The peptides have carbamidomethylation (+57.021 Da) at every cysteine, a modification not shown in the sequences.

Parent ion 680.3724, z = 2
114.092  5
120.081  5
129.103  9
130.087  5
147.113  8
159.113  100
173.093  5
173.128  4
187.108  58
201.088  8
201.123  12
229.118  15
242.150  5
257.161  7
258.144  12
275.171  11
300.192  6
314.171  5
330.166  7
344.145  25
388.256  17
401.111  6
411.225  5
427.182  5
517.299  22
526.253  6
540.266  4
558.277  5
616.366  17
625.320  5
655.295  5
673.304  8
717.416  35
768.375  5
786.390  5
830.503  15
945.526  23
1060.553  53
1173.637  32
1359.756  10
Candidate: SVIDDLTVEIQK
Probability correct: 0.99
Modifications: none
Mass error: +0.7 ppm
Fragment matches:
147.113  y1
275.171  y2
388.256  y3
517.299  y4
616.366  y5
717.416  y6
830.503  y7
945.526  y8
1060.553  y9
1173.637  y10
187.108  b2
300.192  b3
129.103  y1-H2O
130.087  y1-NH3
257.161  y2-H2O
258.144  y2-NH3
625.320  b6-H2O
159.113  a2
173.128  internal TV-CO
201.123  internal TV
229.118  internal ID
242.150  internal IQ
330.166  internal DLT
344.145  internal IDD

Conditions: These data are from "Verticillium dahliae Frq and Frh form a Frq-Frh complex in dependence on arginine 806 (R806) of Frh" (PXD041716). In terms of species, the sample is from Verticillium dahliae JR2. Experimental condition: strain: JR2; material: mycelium; medium: simulated xylem medium; time: 2 days; extract: GFP pull-down eluate. The protease here was trypsin. Measured on Q Exactive HF. Charge deconvolution was applied to those fragments whose charge was readable.